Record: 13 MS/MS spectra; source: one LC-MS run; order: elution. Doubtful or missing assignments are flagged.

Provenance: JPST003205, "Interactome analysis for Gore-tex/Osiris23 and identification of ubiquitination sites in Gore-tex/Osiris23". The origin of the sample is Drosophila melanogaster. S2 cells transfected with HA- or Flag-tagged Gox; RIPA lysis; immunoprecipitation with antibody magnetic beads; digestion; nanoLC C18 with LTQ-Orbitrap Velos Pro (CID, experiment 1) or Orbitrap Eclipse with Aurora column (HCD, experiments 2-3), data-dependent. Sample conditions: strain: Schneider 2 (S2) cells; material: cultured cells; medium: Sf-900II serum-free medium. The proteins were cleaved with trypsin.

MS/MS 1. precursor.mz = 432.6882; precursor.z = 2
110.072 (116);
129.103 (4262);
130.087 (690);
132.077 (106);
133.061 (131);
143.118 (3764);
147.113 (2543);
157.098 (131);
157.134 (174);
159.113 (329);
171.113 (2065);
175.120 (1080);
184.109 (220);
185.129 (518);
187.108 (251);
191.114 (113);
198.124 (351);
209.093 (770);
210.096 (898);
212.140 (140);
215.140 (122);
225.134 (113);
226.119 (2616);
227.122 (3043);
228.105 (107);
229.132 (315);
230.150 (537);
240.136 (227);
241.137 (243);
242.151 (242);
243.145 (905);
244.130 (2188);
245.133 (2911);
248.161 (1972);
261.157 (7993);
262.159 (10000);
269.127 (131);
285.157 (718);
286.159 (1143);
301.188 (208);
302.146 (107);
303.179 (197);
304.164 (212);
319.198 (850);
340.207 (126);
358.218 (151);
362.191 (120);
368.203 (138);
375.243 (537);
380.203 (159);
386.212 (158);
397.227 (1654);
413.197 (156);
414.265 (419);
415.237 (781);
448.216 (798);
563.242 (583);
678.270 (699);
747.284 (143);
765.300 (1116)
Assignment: VSDDGSER [0.90]
Cleavages seen: 6 of 7
Fragment assignments: a2 (159.113) | y1 (175.120) | b2 (187.108) | y2 (304.164) | y4 (448.216) | y5 (563.242) | y6 (678.270) | y7 (765.300)

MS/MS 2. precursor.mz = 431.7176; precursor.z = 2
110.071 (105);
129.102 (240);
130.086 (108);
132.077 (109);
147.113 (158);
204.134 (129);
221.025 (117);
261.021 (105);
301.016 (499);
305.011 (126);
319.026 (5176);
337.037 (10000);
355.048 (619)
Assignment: (ac)-ASSQVSNK [0.60]
Fragment assignments: y1-18 (129.102) | y1-17 (130.086) | y1 (147.113)

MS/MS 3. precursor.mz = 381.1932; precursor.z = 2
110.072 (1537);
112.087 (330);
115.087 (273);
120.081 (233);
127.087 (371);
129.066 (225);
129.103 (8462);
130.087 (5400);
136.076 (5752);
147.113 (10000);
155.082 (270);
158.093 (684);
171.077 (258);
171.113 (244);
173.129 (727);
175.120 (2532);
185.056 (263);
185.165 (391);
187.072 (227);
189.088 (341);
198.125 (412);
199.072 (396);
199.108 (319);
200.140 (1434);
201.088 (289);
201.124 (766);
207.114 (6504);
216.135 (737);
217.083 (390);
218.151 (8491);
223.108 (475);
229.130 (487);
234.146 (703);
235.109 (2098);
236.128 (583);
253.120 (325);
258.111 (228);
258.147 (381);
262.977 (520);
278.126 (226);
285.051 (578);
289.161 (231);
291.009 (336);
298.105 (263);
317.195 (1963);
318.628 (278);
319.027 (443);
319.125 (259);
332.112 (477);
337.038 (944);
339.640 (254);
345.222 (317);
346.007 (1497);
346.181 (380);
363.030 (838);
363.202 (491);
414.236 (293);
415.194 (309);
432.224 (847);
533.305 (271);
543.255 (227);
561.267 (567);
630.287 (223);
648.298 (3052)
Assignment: ISEDAAR [0.98]
Cleavages seen: 5 of 6
Fragment assignments: imm. R-17 (112.087) | y1-17 (158.093) | a2 (173.129) | y1 (175.120) | b2 (201.124) | y2-17 (229.130) | y3 (317.195) | y4-17 (415.194) | y4 (432.224) | y5-18 (543.255) | y5 (561.267) | y6-18 (630.287) | y6 (648.298)

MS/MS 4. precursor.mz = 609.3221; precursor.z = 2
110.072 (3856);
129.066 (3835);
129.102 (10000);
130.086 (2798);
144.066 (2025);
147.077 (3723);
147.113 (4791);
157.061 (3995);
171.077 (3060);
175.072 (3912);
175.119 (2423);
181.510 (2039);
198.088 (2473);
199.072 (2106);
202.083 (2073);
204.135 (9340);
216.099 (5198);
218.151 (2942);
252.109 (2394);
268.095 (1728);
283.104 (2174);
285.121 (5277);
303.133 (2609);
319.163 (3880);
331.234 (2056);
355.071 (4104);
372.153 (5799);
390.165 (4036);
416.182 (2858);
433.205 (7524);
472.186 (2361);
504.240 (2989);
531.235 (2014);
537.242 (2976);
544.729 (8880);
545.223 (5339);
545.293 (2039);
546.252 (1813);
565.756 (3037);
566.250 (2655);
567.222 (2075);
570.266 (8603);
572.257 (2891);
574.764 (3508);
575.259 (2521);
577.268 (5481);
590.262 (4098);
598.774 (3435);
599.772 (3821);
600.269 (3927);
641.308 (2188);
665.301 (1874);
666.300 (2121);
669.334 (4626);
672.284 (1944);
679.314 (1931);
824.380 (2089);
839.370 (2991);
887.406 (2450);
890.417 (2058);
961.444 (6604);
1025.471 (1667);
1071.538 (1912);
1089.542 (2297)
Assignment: KKAEEDADLAK [0.90]
Cleavages seen: 6 of 10
Fragment assignments: y1-18 (129.102) | y1-17 (130.086) | y1 (147.113) | y2 (218.151) | y3 (331.234) | b8 (887.406) | y8 (890.417) | y9 (961.444) | b10 (1071.538) | y10 (1089.542)

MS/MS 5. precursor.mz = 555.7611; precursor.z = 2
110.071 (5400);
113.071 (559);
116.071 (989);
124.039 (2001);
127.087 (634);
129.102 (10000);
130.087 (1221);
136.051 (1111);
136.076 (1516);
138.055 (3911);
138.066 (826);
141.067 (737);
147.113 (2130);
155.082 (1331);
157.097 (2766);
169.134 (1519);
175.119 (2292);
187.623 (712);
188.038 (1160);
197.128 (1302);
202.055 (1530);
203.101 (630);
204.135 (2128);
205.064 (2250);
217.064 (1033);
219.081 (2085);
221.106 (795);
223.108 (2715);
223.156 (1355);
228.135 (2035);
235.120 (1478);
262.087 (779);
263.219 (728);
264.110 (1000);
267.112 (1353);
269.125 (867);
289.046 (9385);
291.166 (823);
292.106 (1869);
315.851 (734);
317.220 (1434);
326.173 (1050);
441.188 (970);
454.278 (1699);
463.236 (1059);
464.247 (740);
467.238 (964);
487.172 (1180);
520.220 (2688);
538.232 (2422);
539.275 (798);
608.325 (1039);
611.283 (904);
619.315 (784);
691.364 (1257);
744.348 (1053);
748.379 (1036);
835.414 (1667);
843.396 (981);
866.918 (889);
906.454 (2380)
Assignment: GM(ox)ASGAESISGK [0.90]
Cleavages seen: 7 of 11
Fragment assignments: y1-18 (129.102) | y1-17 (130.087) | b2-64 (141.067) | y1 (147.113) | y2 (204.135) | b2 (205.064) | y3 (291.166) | y7 (691.364) | y8 (748.379) | y9 (835.414) | y10 (906.454)

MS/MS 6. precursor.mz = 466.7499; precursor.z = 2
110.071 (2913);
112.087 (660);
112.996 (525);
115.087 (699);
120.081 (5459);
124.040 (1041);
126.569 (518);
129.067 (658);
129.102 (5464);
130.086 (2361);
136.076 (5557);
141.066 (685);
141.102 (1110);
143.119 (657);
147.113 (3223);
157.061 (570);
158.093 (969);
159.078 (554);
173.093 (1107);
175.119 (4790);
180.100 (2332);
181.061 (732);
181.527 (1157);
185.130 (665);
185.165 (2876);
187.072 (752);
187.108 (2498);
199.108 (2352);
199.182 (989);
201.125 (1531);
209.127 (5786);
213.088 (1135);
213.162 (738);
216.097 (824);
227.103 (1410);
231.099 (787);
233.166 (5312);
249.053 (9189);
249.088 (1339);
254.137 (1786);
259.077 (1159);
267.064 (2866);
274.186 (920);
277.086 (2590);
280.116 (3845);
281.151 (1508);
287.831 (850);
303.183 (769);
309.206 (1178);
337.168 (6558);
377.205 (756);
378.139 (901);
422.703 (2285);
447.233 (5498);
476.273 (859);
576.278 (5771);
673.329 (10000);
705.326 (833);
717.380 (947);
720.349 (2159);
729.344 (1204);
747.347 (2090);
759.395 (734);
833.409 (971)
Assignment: VIEDVTEK [0.90]
Cleavages seen: 4 of 7
Fragment assignments: y1-18 (129.102) | y1-17 (130.086) | y1 (147.113) | a2 (185.165) | b2 (213.162) | y3 (377.205) | y4 (476.273) | y6 (720.349)

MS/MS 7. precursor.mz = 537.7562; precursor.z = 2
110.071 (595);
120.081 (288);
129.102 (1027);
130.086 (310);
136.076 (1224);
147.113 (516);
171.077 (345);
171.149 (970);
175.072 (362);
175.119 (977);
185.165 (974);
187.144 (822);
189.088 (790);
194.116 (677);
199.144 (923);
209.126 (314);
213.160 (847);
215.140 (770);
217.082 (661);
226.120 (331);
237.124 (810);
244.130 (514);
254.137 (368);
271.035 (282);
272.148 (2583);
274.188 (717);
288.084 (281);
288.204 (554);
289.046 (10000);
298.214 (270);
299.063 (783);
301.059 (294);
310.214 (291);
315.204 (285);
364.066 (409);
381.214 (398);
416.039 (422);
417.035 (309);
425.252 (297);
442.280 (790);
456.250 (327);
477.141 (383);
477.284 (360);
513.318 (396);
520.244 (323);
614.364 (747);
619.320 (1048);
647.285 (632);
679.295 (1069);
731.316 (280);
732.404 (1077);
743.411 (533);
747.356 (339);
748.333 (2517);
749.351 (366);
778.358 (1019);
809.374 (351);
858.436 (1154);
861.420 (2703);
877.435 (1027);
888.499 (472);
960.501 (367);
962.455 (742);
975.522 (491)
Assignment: SEDETAPGLR [0.90]
Cleavages seen: 7 of 9
Fragment assignments: y1 (175.119) | a2 (189.088) | b2 (217.082) | y2 (288.204) | y4-17 (425.252) | y4 (442.280) | y5 (513.318) | y6 (614.364) | y7 (743.411) | y8 (858.436)

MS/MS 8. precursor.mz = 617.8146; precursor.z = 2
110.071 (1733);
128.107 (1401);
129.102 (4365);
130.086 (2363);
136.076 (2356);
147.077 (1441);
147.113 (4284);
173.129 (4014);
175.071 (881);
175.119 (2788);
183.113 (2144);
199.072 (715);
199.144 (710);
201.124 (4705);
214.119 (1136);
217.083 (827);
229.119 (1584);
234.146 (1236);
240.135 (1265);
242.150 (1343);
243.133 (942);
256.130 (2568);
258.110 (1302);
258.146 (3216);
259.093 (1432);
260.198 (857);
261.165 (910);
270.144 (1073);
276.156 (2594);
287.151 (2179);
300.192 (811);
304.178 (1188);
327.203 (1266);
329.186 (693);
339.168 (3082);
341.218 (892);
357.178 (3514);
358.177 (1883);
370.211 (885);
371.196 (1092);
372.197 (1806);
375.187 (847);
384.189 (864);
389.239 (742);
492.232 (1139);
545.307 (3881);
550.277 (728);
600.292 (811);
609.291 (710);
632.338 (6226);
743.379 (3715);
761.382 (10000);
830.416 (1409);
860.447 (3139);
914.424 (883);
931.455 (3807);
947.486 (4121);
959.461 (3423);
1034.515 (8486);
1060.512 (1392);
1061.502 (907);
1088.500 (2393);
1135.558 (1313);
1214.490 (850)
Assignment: VTSSVESPVSSR [0.99]
Cleavages seen: 8 of 11
Fragment assignments: internal SS-28 (147.077) | a2 (173.129) | internal SS (175.071) | y1 (175.119) | b2-18 (183.113) | internal ES-18 (199.072) | b2 (201.124) | internal ES (217.083) | internal VE (229.119) | b3-18 (270.144) | b4-18 (357.178) | internal SPVS (371.196) | b4 (375.187) | y5 (545.307) | y6 (632.338) | y7-18 (743.379) | y7 (761.382) | y8 (860.447) | y9 (947.486) | y10 (1034.515) | b11 (1060.512) | y11 (1135.558)

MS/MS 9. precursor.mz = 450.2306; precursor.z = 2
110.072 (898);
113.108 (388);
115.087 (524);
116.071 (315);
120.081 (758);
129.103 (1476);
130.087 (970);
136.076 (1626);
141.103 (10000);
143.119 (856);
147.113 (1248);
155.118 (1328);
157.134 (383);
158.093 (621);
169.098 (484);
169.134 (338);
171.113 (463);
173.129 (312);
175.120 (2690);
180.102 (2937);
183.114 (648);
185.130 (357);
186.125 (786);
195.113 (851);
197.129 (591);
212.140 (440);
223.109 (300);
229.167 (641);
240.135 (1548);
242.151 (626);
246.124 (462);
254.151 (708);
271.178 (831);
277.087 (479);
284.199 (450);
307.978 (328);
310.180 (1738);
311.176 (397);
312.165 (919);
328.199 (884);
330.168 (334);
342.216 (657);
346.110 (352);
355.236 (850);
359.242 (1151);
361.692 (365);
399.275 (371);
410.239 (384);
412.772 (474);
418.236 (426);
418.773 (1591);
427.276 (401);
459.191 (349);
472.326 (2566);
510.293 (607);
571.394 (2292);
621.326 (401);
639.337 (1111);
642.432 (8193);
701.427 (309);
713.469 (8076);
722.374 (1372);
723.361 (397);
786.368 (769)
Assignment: LM(ox)ESLYK [0.90]
Cleavages seen: 5 of 6
Fragment assignments: y1-18 (129.103) | y1-17 (130.087) | imm. Y (136.076) | y1 (147.113) | b2-64 (197.129) | y2 (310.180) | precursor-64^2 (418.236) | b4-18 (459.191) | y4 (510.293) | y5-18 (621.326) | y5 (639.337) | y6-64 (722.374) | y6 (786.368)

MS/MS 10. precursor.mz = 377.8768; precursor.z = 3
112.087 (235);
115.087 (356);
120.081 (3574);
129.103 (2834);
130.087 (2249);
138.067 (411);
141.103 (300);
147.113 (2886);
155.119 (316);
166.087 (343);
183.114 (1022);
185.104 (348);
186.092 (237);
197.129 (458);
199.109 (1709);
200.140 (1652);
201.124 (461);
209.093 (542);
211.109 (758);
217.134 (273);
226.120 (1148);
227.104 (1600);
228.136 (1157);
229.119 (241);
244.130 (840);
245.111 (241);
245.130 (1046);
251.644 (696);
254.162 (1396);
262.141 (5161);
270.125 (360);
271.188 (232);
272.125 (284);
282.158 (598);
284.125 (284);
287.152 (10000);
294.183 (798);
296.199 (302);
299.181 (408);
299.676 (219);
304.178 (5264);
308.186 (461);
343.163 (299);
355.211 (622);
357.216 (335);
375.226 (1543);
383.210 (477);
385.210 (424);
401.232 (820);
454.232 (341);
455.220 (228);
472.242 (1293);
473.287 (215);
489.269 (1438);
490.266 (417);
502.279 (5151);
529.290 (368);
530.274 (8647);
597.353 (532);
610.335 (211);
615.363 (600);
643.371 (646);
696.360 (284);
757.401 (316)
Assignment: FRPEINLDK [0.99]
Cleavages seen: 7 of 8
Fragment assignments: imm. R-17 (112.087) | imm. F (120.081) | y1-18 (129.103) | y1-17 (130.087) | y1 (147.113) | internal PE-28 (199.109) | internal IN-28 (200.140) | internal LD-28 (201.124) | internal PE-18 (209.093) | internal PE (227.104) | internal IN (228.136) | internal LD (229.119) | y2-18 (244.130) | y2-17 (245.111) | internal RP (254.162) | y2 (262.141) | b2-17 (287.152) | b2 (304.178) | internal NLD (343.163) | y3-18 (357.216) | y3 (375.226) | b3 (401.232) | internal PEIN (454.232) | y4-17 (472.242) | y4 (489.269) | a4 (502.279) | b4 (530.274) | b6 (757.401)

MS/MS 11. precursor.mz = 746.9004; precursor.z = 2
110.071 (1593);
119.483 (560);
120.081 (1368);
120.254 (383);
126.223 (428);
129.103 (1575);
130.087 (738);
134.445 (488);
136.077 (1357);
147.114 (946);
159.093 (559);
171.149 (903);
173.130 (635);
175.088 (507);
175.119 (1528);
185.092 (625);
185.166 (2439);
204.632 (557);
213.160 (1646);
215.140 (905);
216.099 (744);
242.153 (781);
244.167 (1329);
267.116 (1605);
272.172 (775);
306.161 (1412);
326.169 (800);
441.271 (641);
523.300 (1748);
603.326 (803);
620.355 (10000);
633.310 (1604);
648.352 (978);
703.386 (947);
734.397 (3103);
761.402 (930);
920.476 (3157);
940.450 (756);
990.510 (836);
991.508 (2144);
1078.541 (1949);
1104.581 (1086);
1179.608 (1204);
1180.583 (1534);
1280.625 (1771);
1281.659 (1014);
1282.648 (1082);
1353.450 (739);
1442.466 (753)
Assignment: VLTTSAWNPPPGPR [0.99]
Cleavages seen: 9 of 13
Fragment assignments: imm. W (159.093) | y1 (175.119) | a2 (185.166) | b2 (213.160) | internal LT (215.140) | y2 (272.172) | y5 (523.300) | y6-17 (603.326) | y6 (620.355) | y7 (734.397) | y8 (920.476) | y9 (991.508) | y10 (1078.541)

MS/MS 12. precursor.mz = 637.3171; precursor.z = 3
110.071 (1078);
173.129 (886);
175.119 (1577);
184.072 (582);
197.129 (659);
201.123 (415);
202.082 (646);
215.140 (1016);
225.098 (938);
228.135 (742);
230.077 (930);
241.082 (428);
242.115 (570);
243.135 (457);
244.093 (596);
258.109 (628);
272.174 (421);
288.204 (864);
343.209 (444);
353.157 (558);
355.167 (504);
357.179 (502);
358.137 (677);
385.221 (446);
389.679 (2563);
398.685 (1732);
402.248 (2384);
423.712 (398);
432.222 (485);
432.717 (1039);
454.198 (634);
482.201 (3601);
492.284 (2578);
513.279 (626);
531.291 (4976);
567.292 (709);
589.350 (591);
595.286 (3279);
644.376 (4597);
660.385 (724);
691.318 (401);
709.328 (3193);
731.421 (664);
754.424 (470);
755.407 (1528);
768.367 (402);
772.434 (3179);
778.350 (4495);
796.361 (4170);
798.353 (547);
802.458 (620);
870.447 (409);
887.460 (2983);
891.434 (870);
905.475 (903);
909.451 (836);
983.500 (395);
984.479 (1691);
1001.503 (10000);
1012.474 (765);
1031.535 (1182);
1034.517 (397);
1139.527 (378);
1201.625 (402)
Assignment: HSQELNSINDQLENLR [0.99]
Cleavages seen: 14 of 15
Fragment assignments: imm. H (110.071) | internal SI-28 (173.129) | y1 (175.119) | internal NS-18 (184.072) | internal SI (201.123) | internal NS (202.082) | internal EL-28 (215.140) | b2 (225.098) | internal LN (228.135) | internal ND (230.077) | internal EL (243.135) | internal DQ (244.093) | internal QE (258.109) | y2 (288.204) | b3 (353.157) | b6^2 (355.167) | internal ELN (357.179) | internal NDQ (358.137) | y3-17 (385.221) | b7-18^2 (389.679) | b7^2 (398.685) | y3 (402.248) | b4 (482.201) | y4-18 (513.279) | y4 (531.291) | a5 (567.292) | b5 (595.286) | y5 (644.376) | b6-18 (691.318) | b6 (709.328) | y6-18 (754.424) | y6-17 (755.407) | a7 (768.367) | y6 (772.434) | b7-18 (778.350) | b7 (796.361) | y7 (887.460) | b8-18 (891.434) | b8 (909.451) | y8-18 (983.500) | y8-17 (984.479) | y8 (1001.503) | y10 (1201.625)

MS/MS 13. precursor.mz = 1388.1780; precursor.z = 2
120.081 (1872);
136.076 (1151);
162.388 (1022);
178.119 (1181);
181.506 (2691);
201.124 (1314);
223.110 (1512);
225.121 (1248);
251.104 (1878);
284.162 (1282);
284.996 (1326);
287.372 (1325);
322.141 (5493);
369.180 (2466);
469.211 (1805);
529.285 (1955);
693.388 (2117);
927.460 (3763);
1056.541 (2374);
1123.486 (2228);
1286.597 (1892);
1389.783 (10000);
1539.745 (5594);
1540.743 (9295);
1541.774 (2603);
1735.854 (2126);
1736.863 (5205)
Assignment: SYAFLSNGSLPVPGVDDYAEFQATVK [0.90]
Cleavages seen: 7 of 25
Fragment assignments: imm. F (120.081) | imm. Y (136.076) | a2 (223.110) | b2 (251.104) | b3 (322.141) | internal PGVD (369.180) | b4 (469.211) | y9 (1056.541) | y11 (1286.597) | y14 (1539.745) | y14+i (1540.743) | y16 (1735.854)